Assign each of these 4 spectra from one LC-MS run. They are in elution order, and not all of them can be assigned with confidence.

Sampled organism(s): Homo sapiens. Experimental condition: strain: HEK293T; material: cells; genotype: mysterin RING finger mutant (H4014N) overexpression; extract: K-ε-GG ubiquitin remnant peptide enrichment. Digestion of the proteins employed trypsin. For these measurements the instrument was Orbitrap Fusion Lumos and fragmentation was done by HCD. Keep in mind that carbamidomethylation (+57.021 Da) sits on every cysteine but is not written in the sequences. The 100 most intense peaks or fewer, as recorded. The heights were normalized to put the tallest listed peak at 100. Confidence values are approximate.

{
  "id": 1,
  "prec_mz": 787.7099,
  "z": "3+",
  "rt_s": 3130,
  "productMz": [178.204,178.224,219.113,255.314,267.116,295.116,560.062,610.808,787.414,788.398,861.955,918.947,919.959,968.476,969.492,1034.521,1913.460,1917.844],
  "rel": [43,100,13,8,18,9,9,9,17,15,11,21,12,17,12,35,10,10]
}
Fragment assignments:
  918.947 y15 2+
  968.476 y16 2+ +V
  295.116 b2 +YM
  267.116 a2
Top hit: YMMVDSAEDQK[GG]IHRPMAPK, about even

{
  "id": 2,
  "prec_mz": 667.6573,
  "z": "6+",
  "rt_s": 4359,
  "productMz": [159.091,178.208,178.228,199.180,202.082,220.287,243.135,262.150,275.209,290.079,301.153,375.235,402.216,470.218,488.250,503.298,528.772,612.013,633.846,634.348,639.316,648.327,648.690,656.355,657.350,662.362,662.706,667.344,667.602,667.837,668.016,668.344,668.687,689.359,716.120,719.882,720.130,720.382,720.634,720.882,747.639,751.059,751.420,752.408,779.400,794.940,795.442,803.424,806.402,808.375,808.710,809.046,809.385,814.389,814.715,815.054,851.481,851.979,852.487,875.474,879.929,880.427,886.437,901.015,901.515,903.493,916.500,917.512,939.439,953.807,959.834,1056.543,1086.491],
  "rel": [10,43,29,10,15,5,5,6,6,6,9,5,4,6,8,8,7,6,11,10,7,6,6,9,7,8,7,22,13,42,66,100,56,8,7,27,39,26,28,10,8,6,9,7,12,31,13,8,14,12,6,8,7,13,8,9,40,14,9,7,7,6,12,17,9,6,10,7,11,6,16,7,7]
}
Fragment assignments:
  262.150 y2 +SR
  375.235 y3 +L
  503.298 y4 +Q
  806.402 y7 +DST
  1056.543 y9 +HL
  528.772 y9 2+
  633.846 y11 2+ +PI
  903.493 y17 2+
  243.135 b2 +IE
  689.359 y12-NH3 2+
  159.091 W immonium
  634.348 y11 2+ isotope
Top hit: IEWDYECEPGMVK[GG]GIHHGPSVAQPIHLDSTQLSR, about even
Probably mixed in: RPPSAFFLFCSEYRPK (3+), giving b6 656.355, b7 803.424, b8 916.500, y7 939.439

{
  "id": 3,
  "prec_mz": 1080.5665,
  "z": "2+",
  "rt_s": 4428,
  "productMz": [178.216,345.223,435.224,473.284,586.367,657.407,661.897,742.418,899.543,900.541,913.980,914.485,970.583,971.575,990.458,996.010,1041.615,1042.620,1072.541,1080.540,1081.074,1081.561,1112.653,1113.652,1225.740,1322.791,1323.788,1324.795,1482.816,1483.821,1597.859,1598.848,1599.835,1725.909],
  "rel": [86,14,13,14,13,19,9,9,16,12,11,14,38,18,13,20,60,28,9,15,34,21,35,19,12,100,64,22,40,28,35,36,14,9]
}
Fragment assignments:
  345.223 y3 +GLR
  473.284 y4 +Q
  586.367 y5 +I
  657.407 y6 +A
  899.543 y7 +K[GG]
  970.583 y8 +A
  1041.615 y9 +A
  1112.653 y10 +A
  1225.740 y11 +L
  1322.791 y12 +P
  661.897 y12 2+
  1482.816 y13 +C
  1597.859 y14 +D
  1725.909 y15 +Q
  913.980 y16 2+ +T
  435.224 b4
  900.541 y7 isotope
  914.485 y16 2+ isotope
  1042.620 y9 isotope
  1113.652 y10 isotope
  1323.788 y12 isotope
  1324.795 y12 2nd isotope
  1483.821 y13 isotope
Top hit: AVYTQDCPLAAAK[GG]AIQGLR, almost certain
Chemical formula: C93H154N28O29S
Theoretical neutral mass: 2159.1157 Da
Precursor mass error: +1.3 ppm

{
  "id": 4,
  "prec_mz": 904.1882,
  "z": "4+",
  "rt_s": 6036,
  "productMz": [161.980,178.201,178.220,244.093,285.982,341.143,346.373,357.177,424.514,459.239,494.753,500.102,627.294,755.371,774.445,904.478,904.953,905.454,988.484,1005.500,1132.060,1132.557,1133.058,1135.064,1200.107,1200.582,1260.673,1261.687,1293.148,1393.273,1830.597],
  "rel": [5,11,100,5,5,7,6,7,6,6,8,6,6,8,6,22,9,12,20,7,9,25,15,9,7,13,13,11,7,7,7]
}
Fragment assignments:
  774.445 y7
  1260.673 y12
  1132.060 y20 2+
  988.484 b9
  1261.687 y12 isotope
Top hit: IPFSACLQAFSEPENVDDFWSSALQAK[GG]SAGVK, about even / IPFSACLQAFSEPENVDDFWSSALQAKSAGVK[GG], less likely